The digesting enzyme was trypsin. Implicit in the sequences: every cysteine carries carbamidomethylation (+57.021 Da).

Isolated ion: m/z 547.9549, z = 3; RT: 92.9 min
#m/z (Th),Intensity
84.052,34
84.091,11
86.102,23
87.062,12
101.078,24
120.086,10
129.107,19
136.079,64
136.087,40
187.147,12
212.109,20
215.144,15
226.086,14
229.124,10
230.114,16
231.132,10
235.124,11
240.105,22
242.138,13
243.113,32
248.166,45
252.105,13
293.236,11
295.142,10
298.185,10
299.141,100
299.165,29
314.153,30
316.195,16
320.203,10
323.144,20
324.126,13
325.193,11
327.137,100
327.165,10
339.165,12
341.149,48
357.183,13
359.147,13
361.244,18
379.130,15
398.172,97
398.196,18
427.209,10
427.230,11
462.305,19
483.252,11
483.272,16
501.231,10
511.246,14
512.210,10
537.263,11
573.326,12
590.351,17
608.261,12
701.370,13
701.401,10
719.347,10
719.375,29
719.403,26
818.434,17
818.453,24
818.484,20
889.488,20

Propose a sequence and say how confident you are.
YYAINQAVEQTLTK (0.99)

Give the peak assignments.
  136.079 a1
  187.147 int. TL-CO
  215.144 int. TL
  230.114 int. QT
  231.132 y2-NH3
  243.113 int. NQ
  248.166 y2
  299.141 a2
  327.137 b2
  339.165 int. VEQ-H2O
  357.183 int. VEQ
  361.244 y3
  398.172 b3
  427.230 int. AINQ
  462.305 y4
  511.246 b4
  573.326 y5-NH3
  590.351 y5
  608.261 b5-NH3
  701.370 y6-H2O
  719.403 y6
  818.453 y7
  889.488 y8

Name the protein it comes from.
Lipoprotein (HPATCC43504_00154, A0AAD1DAB6, Helicobacter pylori), residues 161 to 174; it is shared, with other genes numbering 29.

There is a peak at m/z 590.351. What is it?
m/z 590.351 is due to y5, that is, the last 5 residues (QTLTK), charge 1+.

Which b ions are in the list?
b2, b3 and b4.

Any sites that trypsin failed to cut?
No missed sites.